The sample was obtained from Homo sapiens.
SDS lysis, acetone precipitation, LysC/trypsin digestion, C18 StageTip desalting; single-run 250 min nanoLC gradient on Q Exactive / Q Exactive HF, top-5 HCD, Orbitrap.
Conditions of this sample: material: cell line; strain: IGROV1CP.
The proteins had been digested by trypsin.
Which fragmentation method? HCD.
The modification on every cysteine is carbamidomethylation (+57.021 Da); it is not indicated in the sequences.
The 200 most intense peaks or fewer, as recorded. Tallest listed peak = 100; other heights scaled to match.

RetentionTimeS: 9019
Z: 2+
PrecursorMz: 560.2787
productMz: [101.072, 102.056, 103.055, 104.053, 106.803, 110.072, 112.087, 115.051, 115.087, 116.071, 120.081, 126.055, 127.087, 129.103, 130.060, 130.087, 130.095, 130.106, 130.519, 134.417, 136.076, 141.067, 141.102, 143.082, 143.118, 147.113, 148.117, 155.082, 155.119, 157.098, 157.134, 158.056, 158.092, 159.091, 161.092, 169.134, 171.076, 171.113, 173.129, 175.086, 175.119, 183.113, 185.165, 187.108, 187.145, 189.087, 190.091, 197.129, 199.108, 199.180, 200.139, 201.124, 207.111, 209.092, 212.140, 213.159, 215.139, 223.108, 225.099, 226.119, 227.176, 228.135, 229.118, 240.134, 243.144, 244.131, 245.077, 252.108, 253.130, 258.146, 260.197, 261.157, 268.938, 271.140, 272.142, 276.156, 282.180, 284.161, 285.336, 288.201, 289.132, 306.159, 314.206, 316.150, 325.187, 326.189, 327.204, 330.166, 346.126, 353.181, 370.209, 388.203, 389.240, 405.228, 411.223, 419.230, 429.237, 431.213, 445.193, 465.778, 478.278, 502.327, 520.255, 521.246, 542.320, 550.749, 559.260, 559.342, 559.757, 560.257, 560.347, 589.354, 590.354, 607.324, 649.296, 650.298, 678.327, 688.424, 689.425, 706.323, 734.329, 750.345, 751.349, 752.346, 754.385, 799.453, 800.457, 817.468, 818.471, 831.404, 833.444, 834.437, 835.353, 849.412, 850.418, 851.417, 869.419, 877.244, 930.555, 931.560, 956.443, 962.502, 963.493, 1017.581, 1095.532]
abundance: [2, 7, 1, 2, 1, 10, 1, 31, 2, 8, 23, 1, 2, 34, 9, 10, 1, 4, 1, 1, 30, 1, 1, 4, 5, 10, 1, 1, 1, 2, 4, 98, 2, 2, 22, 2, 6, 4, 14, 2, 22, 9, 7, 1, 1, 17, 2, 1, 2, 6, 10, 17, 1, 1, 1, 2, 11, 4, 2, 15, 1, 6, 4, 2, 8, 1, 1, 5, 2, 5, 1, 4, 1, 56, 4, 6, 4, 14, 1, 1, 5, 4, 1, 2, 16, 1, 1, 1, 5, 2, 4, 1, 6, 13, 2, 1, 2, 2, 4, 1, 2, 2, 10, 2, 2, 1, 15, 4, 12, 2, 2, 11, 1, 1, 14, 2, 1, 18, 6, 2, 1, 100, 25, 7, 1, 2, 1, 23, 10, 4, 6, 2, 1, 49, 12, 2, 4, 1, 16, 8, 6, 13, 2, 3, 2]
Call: [Carbamyl]-NLVTEDVMR, probability 0.99
Modifications: carbamylation on the N-terminus; Chemical formula: C45H78N14O17S; Theoretical neutral mass: 1118.5390 Da; Error: +3.4 ppm; Cleavages seen: 8 of 8; Protein match: Glucose-6-phosphate isomerase (GPI, P06744); Location: 58-66; Species: Homo sapiens; Order taken from the database: none
Explained peaks:
- y6, 750.345
- b1, 158.056
- b2, 271.140
- y7, 849.412
- y6 iso1, 751.349
- y1, 175.119
- VT internal, 201.124
- y5, 649.296
- VT-CO internal, 173.129
- y3, 405.228
- y8, 962.502
- y7 iso1, 850.418
- y4, 520.255
- VT-H2O internal, 183.113
- a1, 130.060
- a2, 243.144
- y6 iso2, 752.346
- imm. E, 102.056
- LV-CO internal, 185.165
- TED internal, 346.126
- y2-NH3, 289.132
- y2, 306.159
- b3, 370.209
- b2 iso1, 272.142
- y7-H2O, 831.404
- VTED internal, 445.193
- y1-NH3, 158.092
- imm. M, 104.053
- b2-H2O, 253.130
- y5 iso1, 650.298
- y7 iso2, 851.417
- b3-NH3, 353.181
- LV internal, 213.159
- y5-H2O(2+), 316.150
- VTE internal, 330.166
- imm. R-NH3, 112.087
- ED internal, 245.077
- LVT internal, 314.206
- y3-NH3, 388.203
Probable second peptide in the scan: TSLEVSLLEK, 2+, precursor 559.82. Ions: y1 147.113, b2 189.087, y2 276.156, y3 389.240, b4 431.213, y4 502.327, y5 589.354, y6 688.424, y7 817.468, y8 930.555, y9 1017.581